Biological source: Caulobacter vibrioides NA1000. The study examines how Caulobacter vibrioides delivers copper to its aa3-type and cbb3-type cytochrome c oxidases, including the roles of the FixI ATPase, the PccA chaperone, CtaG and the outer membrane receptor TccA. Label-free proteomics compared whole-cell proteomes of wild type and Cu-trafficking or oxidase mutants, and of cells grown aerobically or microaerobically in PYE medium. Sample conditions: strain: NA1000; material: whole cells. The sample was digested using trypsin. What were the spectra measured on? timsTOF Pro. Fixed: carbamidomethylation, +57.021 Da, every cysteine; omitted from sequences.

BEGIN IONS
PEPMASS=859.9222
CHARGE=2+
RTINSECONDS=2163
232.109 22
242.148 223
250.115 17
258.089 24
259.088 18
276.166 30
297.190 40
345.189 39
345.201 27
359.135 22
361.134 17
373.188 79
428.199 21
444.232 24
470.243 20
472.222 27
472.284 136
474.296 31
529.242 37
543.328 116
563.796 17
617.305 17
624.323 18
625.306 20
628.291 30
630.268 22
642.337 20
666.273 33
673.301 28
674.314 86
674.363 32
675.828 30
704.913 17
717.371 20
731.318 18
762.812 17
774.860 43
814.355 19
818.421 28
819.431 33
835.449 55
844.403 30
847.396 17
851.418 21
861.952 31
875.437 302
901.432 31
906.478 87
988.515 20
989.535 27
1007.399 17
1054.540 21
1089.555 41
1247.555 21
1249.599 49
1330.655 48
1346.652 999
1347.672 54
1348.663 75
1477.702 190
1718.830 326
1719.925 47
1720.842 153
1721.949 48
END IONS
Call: AVAMPCTLGGSMAPVTR - 99%
Molecular formula: C71H123N21O22S3
Mass error: -0.9 ppm
Intensity explained: 69%
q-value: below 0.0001
Protein match: Tryptophan halogenase (CCNA_02899, A0A0H3CAY9)
Residues: 247-263
Organism: Caulobacter vibrioides
Residues the ladder does not order: A1-V2, G10-S11, P14-V15, T16-R17
Fragment annotation: 242.15: b_3, 258.09: internal-PC, 276.17: y_2, 359.14: internal-PCT, 373.19: b_4, 470.24: b_5, 472.22: internal-PCTL, 472.28: y_4, 529.24: internal-PCTLG, 543.33: y_5, 625.31: y_12 2+, 630.27: b_6, 674.36: y_6, 731.32: b_7, 774.86: y_15 2+, 818.42: y_8, 844.40: b_8, 851.42: prec-NH3 2+, 875.44: y_9, 901.43: b_9, 988.52: y_10, 1089.56: y_11, 1247.56: b_13, 1249.60: y_12, 1346.65: y_13, 1477.70: y_14, 1718.83: prec